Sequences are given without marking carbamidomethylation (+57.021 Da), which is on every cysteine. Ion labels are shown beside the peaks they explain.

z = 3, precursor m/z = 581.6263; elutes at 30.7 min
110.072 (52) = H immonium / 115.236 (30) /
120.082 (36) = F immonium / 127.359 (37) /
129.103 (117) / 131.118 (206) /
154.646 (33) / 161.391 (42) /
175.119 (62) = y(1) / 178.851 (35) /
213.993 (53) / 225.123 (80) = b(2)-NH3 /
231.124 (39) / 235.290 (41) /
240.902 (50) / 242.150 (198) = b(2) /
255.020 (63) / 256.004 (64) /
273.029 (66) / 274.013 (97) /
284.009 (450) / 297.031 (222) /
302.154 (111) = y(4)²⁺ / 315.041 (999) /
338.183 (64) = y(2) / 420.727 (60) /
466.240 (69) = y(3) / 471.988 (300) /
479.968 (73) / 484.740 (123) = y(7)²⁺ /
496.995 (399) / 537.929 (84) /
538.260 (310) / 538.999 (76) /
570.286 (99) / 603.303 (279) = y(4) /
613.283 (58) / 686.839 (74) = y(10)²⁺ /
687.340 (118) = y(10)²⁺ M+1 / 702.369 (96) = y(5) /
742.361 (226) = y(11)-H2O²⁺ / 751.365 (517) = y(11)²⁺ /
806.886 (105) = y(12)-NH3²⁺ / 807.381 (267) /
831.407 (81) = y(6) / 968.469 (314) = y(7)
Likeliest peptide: LQEFEKHEVHQYR (prob. 99%)
Modified residues: none
Formula: C78H115N23O23
Precursor error: +2.0 ppm
Cleavages seen: 9 of 12
Source protein: Dual specificity protein phosphatase 22 (DUSP22, Q9NRW4)
Species: Homo sapiens
Residues the ladder does not order: L1-Q2, F4-K6

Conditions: Organism(s): Homo sapiens. Peptide fragmentation: HCD.